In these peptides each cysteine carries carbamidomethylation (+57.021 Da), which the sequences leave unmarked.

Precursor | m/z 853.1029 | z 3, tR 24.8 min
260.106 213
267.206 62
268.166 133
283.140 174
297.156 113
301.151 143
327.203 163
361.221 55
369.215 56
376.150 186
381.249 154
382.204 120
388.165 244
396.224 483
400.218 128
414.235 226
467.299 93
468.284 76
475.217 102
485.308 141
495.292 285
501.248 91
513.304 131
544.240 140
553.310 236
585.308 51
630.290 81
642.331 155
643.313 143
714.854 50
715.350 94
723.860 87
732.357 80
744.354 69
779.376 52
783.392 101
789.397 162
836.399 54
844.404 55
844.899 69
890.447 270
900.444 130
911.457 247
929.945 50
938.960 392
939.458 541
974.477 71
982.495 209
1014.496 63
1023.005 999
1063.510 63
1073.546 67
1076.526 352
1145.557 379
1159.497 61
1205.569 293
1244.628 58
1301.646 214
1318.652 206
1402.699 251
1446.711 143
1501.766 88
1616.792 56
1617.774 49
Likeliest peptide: VLNSVPAPYDVTGVYAGATEPTHAK [confident]
Mods: none
Mass error: +0.3 ppm
Share of listed intensity explained: 60%
Cleavages seen: 14 of 24
From protein: DUF2088 domain-containing protein (HNV28_14815, A0A7Y4HDI6)
Residues: 313-337
Organism: Myxococcus xanthus
Peak annotations: 1023.005 is y20++, 939.458 is y18++ iso1, 396.224 is b4-H2O, 938.960 is y18++, 1145.557 is y11, 495.292 is b5-H2O, 1402.699 is y14, 911.457 is y9, 553.310 is y5, 414.235 is b4, 1301.646 is y13, 982.495 is y10, 376.150 is internal PYD, 283.140 is internal NSV-H2O, 327.203 is b3, 301.151 is internal NSV, 643.313 is internal PAPYDV, 485.308 is a5, 544.240 is internal PAPYD, 268.166 is internal VPA, 513.304 is b5, 475.217 is internal PYDV, 1501.766 is y15, 974.477 is y19++, 1014.496 is y20-NH3++, 1244.628 is y12, 1616.792 is y16, 929.945 is y18-H2O++

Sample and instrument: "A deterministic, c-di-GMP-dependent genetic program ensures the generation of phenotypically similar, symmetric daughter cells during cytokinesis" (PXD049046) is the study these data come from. This sample is of Myxococcus xanthus origin. Experimental condition: material: cells; treatment: biotin 100 µM and cephalexin 35 µg/ml; time: 4 h; medium: 1% CTT liquid medium; extract: streptavidin enrichment of biotinylated proteins, on-bead tryptic digest. The protease here was trypsin. Which instrument and fragmentation? Orbitrap Exploris 480 and HCD.